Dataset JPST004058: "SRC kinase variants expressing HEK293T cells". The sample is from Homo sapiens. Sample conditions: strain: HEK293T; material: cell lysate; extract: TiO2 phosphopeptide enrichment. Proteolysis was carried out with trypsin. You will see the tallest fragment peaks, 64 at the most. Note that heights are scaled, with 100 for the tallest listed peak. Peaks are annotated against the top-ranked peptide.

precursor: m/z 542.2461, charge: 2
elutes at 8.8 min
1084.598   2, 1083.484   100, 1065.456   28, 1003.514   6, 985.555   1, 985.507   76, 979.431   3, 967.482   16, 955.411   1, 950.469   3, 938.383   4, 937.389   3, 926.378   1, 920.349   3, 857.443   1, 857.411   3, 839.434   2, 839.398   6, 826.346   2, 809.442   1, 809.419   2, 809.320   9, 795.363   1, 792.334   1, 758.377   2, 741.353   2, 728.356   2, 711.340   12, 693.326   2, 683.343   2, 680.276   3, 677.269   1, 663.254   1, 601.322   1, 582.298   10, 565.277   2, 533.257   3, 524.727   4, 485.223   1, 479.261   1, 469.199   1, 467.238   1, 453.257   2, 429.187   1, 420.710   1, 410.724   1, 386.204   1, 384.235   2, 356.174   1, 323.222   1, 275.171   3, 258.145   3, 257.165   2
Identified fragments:
258.145 y2-NH3
275.171 y2
356.174 b6-H3PO4²⁺
384.235 b3
386.204 y3-H2O
453.257 b4-H3PO4
485.223 y7²⁺
533.257 y4
582.298 b5-H3PO4
663.254 b5-NH3
680.276 b5
711.340 b6-H3PO4
758.377 y6-H3PO4
809.320 b6
839.398 b7-H3PO4
920.349 b7-NH3
1083.484 precursor
ID: NLRS(ph)EEQK 99%
Elemental formula: C40H71N14O19P | Calculated monoisotopic mass: 1082.4758 Da | Error: +1.7 ppm | Share of listed intensity explained: 47% | Backbone bonds with an ion: 5 of 7 | Precursor neutral mass: 1082.478 Da